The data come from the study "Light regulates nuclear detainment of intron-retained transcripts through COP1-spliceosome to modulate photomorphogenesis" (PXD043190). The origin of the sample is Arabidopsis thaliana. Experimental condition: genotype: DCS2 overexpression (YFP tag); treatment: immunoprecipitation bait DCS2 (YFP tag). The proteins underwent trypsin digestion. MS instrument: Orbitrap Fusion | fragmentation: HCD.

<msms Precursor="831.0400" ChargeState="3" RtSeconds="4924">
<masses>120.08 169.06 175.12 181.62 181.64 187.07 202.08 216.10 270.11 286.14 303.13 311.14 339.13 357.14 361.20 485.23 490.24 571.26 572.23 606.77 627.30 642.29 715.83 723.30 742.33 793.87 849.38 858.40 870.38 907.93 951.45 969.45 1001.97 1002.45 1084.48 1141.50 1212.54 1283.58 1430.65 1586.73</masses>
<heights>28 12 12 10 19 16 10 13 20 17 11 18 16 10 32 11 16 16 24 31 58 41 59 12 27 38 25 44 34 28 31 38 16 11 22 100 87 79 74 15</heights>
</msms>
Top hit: EGTSNTSVEGVFAAGDVQDHEWR
Confidence: firm
Not ruled out: n/a
Modified residues: none
Precursor mass error: -2.6 ppm
Bonds covered: 18 of 22
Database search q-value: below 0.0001
Observed mass: 2490.098 Da
Peak identities: 120.08 imm F; 169.06 b2-H2O; 175.12 y1; 187.07 b2; 202.08 internal SN; 216.10 internal NT; 270.11 b3-H2O; 286.14 internal VEG; 303.13 internal TSN; 357.14 b4-H2O; 361.20 y2; 485.23 y7++; 490.24 y3; 571.26 y9++; 572.23 b6-H2O; 606.77 y10++; 627.30 y4; 642.29 y11++; 715.83 y12++; 742.33 y5; 793.87 y14++; 849.38 y15-H2O++; 858.40 y15++; 870.38 y6; 907.93 y16++; 951.45 y17++; 969.45 y7; 1001.97 y18++; 1084.48 y8; 1141.50 y9; 1212.54 y10; 1283.58 y11; 1430.65 y12; 1586.73 y14